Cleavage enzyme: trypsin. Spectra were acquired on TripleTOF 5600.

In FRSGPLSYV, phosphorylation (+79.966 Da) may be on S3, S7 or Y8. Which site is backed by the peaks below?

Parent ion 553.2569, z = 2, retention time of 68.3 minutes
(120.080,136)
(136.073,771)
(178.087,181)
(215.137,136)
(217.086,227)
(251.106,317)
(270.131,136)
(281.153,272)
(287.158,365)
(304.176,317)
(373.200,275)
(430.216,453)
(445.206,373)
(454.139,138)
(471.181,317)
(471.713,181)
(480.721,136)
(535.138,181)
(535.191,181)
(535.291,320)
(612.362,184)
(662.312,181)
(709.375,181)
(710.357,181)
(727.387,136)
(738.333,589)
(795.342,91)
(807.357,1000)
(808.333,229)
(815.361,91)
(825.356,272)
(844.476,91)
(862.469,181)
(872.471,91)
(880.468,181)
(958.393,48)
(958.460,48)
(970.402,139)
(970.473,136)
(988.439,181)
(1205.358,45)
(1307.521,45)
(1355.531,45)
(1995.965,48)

Fits S3, not S7: b3 at 471.181 and b6 at 738.333. y2 at 281.153, b3 at 471.181 and b6 at 738.333 can be explained by S3 but not by Y8. The answer is S3, corresponding to FRS(ph)GPLSYV.

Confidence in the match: very high
Annotation: 120.080: imm(F); 136.073: imm(Y); 251.106: int(SY); 281.153: y2; 304.176: b2; 373.200: b3-H3PO4; 430.216: b4-H3PO4; 471.181: b3; 727.387: b7-H3PO4; 738.333: b6; 807.357: b7-H2O; 808.333: b7-NH3; 825.356: b7; 970.402: b8-H2O; 988.439: b8